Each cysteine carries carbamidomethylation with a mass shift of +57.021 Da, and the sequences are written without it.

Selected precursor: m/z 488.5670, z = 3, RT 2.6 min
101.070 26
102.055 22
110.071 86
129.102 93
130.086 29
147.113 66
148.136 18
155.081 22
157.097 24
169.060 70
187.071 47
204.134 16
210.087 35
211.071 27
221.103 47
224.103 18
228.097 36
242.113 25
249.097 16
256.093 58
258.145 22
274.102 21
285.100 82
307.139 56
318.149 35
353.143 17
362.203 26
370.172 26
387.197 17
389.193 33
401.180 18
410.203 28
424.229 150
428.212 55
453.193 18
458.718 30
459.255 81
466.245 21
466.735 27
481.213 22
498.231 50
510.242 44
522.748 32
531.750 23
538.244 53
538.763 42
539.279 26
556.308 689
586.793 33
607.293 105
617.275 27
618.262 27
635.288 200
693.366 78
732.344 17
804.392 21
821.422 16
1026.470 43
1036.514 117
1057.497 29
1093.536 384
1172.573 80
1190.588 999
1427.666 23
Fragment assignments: 147.113 y1 +K | 362.203 y3 +SQ | 459.255 y4 +P | 556.308 y5 +P | 693.366 y6 +H | 821.422 y7 +Q | 1036.514 y9 +SQ | 1093.536 y10 +G | 1190.588 y11 +P | 187.071 b2 +EG | 274.102 b3 +S | 129.102 y1-H2O | 130.086 y1-NH3 | 258.145 y2-NH3 | 539.279 y5-NH3 | 804.392 y7-NH3 | 466.735 y8-NH3^2 | 510.242 y9-NH3^2 | 538.763 y10-NH3^2 | 1172.573 y11-H2O | 586.793 y11-H2O^2 | 169.060 b2-H2O | 256.093 b3-H2O | 353.143 b4-H2O | 102.055 a1 | 732.344 p^2 | 155.081 int. PG | 224.103 int. GSP-H2O | 242.113 int. GSP | 370.172 int. PGSQ | 401.180 int. GSQQ | 410.203 int. PPSQ | 481.213 int. SQQH | 498.231 int. PGSQQ | 635.288 int. PGSQQH | 101.070 immonium Q | 110.071 immonium H
Call: EGSPGSQQHPPSQK
Assignment confidence: 99%
Not ruled out: none
Molecular formula: C60H94N20O23; Intensity explained: 77%; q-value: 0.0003; Measured neutral mass: 1462.679 Da

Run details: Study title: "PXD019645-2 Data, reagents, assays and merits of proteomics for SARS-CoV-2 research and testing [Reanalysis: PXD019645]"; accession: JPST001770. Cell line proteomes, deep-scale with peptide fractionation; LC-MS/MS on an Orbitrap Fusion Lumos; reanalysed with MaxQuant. Proteins were cut into peptides with trypsin. Spectra from Orbitrap Fusion Lumos.